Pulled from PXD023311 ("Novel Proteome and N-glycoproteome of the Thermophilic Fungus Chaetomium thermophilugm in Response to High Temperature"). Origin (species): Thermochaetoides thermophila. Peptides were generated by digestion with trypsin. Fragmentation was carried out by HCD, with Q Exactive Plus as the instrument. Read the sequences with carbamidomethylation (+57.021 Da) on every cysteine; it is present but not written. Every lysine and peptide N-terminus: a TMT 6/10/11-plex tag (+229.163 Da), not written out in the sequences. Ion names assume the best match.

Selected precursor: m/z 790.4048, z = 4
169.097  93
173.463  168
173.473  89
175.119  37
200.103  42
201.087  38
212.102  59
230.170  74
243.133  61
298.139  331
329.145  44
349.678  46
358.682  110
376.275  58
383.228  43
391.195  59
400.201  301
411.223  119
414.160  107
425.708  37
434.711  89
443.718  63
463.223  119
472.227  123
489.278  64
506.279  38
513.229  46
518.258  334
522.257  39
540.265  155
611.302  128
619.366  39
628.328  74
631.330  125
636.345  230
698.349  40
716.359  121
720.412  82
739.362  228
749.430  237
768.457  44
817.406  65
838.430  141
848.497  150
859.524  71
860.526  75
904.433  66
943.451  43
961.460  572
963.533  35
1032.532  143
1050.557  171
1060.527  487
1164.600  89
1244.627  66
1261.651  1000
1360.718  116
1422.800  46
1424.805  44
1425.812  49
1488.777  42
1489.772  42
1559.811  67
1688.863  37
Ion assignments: y1 +R at 175.119, y4 +SNI at 489.278, y5 +F at 636.345, y6 +I at 749.430, y7 +V at 848.497, y8 +N(deam) at 963.533, y9 +S at 1050.557, y10 +N at 1164.600, y11 +P at 1261.651, y11 2+ at 631.330, y12 +V at 1360.718, y13 +Q at 1488.777, y14 +A at 1559.811, y15 +E at 1688.863, b3 +GAC at 518.258, b5 +PT at 716.359, b6 +T at 817.406, b7 +S at 904.433, b8 +G at 961.460, b9 +V at 1060.527, y11-NH3 at 1244.627, b5-H2O at 698.349, b8-H2O at 943.451, a9 at 1032.532, int. PA at 169.097, int. AQ at 200.103, int. AE at 201.087, int. PN at 212.102, int. EI at 243.133, int. PAE at 298.139, int. EAQ at 329.145, int. PAEI at 411.223, int. PNSN(deam) at 414.160, int. PNSN(deam)V at 513.229, int. PAEIE at 540.265, int. PAEIEA at 611.302, whole tag at 230.170, y13 isotope at 1489.772
Candidates, best first:
- GACPTTSGVPAEIEAQVPNSN(deam)VIFSNIR (confidence 98%)
Mods: deamidation on N21; Molecular formula: C133[13C]4H221N36[15N]O46S; Theoretical neutral mass: 3157.5917 Da; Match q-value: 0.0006